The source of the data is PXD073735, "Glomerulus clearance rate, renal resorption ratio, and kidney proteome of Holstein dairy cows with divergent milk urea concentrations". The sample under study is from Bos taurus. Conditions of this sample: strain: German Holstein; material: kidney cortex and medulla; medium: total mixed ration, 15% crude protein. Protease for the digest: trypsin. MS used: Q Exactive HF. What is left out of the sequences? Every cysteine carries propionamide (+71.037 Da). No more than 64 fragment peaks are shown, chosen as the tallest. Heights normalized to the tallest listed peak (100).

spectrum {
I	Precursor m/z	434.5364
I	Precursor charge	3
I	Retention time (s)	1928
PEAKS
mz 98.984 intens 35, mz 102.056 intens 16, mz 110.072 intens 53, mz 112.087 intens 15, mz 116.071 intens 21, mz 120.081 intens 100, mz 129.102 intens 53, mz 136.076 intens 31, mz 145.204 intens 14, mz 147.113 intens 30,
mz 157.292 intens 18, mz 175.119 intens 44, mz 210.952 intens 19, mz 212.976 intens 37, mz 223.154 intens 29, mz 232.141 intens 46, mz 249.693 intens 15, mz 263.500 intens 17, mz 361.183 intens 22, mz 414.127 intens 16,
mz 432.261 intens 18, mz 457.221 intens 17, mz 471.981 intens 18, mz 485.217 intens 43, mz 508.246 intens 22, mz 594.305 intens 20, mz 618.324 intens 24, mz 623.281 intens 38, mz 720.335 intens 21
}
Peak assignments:
ion	m/z
Imm-F	120.081
Imm-H	110.072
y2	232.141
y1	175.119
b4	485.217
y5	623.281
y4	508.246
y3	361.183
y6	720.335
y8-NH3++	457.221
Imm-E	102.056
Imm-R-NH3	112.087
Sequences that fit: {"M[Oxidation]SHLPPDFEGR": "secure"}
PTMs: oxidation on M1; Precursor mass error: +0.3 ppm; Matched intensity: 51%; Bond coverage: 7 of 10; Measured neutral mass: 1300.587 Da